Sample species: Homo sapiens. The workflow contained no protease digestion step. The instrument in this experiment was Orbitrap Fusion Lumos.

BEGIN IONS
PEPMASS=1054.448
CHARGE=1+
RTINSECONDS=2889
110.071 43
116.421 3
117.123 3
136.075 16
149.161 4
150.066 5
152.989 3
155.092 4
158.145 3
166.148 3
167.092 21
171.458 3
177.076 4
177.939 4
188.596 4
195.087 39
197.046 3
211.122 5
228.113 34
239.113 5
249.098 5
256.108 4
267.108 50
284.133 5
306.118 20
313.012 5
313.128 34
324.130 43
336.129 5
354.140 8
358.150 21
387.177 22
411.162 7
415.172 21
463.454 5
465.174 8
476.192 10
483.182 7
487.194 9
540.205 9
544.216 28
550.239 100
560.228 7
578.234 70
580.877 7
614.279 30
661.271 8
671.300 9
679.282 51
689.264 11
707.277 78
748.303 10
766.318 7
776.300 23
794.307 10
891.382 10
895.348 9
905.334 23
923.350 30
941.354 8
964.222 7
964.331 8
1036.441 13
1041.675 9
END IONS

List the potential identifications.
YGYGHESEL
Conf.: very strong

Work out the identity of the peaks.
{"Imm-H": 110.071, "Imm-Y": 136.075, "GHE-H2O internal": 306.118, "GHE internal": 324.130, "HES-H2O internal": 336.129, "HES internal": 354.140, "YGH internal": 358.150, "GHES internal": 411.162, "GYGH internal": 415.172, "HESE internal": 483.182, "YGHE internal": 487.194, "a5": 550.239, "b5-H2O": 560.228, "b5": 578.234, "y5": 614.279, "y6": 671.300, "a6": 679.282, "b6-H2O": 689.264, "b6": 707.277, "a7": 766.318, "b7-H2O": 776.300, "b7": 794.307, "y8": 891.382, "b8-H2O": 905.334, "b8": 923.350, "p-H2O": 1036.441}

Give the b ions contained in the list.
b5, b6, b7 and b8.